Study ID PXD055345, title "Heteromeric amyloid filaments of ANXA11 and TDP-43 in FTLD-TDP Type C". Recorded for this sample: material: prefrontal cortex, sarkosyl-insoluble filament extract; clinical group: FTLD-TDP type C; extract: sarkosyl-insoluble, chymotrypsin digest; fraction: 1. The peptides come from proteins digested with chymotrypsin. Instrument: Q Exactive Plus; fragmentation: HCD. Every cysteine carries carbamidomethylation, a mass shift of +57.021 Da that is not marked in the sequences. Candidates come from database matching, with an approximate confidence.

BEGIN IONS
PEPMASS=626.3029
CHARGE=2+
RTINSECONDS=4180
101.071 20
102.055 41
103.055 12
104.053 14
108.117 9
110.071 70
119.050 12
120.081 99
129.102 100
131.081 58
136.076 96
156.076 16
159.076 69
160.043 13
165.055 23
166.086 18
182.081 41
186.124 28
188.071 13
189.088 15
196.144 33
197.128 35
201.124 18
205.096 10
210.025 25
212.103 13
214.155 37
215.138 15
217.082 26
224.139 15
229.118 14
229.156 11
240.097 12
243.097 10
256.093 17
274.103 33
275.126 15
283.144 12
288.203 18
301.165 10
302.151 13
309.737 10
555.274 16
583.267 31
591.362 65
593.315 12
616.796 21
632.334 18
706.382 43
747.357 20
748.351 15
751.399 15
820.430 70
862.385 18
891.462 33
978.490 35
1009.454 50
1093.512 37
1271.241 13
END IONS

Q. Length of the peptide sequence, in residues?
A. The peptide is 12 residues long.

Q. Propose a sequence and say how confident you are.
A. SADSANDGFVRL
Confidence in the match: near certain, 99%

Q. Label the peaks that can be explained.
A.
120.081 immonium F
820.430 y7
159.076 b2
591.362 y5
131.081 a2
706.382 y6
1093.512 y10
978.490 y9
891.462 y8
274.103 b3
288.203 y2
256.093 b3-H2O

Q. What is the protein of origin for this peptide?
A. Heterogeneous nuclear ribonucleoprotein F (HNRNPF, P52597), residues 104 to 115.

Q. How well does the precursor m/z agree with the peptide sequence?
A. With a calculated m/z of 626.3018, the error comes to +1.7 ppm.